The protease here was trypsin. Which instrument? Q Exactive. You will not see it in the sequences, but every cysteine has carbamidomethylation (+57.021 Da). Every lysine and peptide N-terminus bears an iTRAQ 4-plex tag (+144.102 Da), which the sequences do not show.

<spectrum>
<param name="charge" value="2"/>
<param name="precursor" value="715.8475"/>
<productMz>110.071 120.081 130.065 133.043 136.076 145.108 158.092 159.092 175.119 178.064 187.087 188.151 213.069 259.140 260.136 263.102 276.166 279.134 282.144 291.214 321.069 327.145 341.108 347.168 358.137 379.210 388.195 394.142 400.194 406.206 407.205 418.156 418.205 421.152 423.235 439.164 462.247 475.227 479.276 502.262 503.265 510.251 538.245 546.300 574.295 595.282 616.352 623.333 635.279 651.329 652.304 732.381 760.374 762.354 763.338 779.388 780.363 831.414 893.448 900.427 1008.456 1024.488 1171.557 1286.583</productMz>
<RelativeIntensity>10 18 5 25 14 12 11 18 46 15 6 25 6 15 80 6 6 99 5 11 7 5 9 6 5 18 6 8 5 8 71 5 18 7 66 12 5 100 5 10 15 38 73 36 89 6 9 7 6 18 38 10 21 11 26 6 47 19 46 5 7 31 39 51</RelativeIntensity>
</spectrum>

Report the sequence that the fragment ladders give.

With a charge of 2+, the precursor at m/z 715.8475 amounts to 1429.680 Da as a neutral molecule.

Start at 19.018 (water plus a proton) and follow the y series from the C-terminus:
y1 175.119: +156.101 = R
y2 276.166: +101.047 = T
y3 423.235: +147.069 = F
y5 595.282: +172.047 = possibly D + G
y6 652.304: +57.022 = G
y7 780.363: +128.059 = Q
y9 1024.488: +244.125 = possibly F + P, or L/I + M
y10 1171.557: +147.069 = F
From the last y ion to the whole peptide (MH+): 259.13 = D with the terminal +144.10

Here is the b series, read from the N-terminus and starting from a proton (1.007):
b1 260.136: +259.129 = D with the terminal +144.10
b2 407.205: +147.069 = F
b3 538.245: +131.040 = M
b4 651.329: +113.084 = L/I
b5 779.388: +128.059 = Q
b 1008.456: +229.068 = possibly D + N
What remains between the final b ion and the whole peptide (MH+, less water)? 404.22 = a gap, left open

These steps get as far as DFMLQG[172.047 Da]FTR, leaving the gaps open. Mass does not tell L from I, so L stands for either.

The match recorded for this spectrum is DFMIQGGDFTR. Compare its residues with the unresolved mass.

- GD: calculated 172.048, observed 172.047
Its calculated mass is 1429.678 Da, and the precursor gives 1429.680.

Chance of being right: 99%
Peak identities: y1 (175.12), y2 (276.17), y3 (423.24), y5 (595.28), y6 (652.30), y7 (780.36), y9 (1024.49), y10 (1171.56), b1 (260.14), b2 (407.21), b3 (538.25), b4 (651.33), b5 (779.39), b8 (1008.46), y1-NH3 (158.09), y2-NH3 (259.14), y3-NH3 (406.21), y6-NH3 (635.28), y7-NH3 (763.34), b5-NH3 (762.35), a2 (379.21), a3 (510.25), a4 (623.33), int DF (263.10), int QGGD (358.14), Imm-F (120.08), tag ion (145.11)